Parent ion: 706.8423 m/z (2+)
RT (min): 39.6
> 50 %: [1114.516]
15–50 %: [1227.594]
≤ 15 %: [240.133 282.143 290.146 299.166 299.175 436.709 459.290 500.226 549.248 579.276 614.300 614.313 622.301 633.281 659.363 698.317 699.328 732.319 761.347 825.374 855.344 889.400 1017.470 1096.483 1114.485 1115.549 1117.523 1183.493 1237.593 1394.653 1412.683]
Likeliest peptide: NALPQQQLDDDR
Probability correct: 0.99
Close rivals: -
Modified residues: none; Calculated mass: 1411.6692 Da; Precursor error: +0.6 ppm; Matched intensity: 83%; Cleavages seen: 7 of 11; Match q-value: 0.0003
Explained peaks: b3-NH3 = 282.143; y2 = 290.146; b3 = 299.175; y8-H2O²⁺ = 500.226; y9-NH3²⁺ = 549.248; y10²⁺ = 614.300; y5 = 633.281; prec-NH3²⁺ = 698.317; y6 = 761.347; y7 = 889.400; y8 = 1017.470; y9-H2O = 1096.483; y9 = 1114.516; y10 = 1227.594; prec = 1412.683

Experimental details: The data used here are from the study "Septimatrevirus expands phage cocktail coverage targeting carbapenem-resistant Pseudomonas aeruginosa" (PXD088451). Proteins were proteolysed with trypsin. The mass spectrometer was timsTOF HT.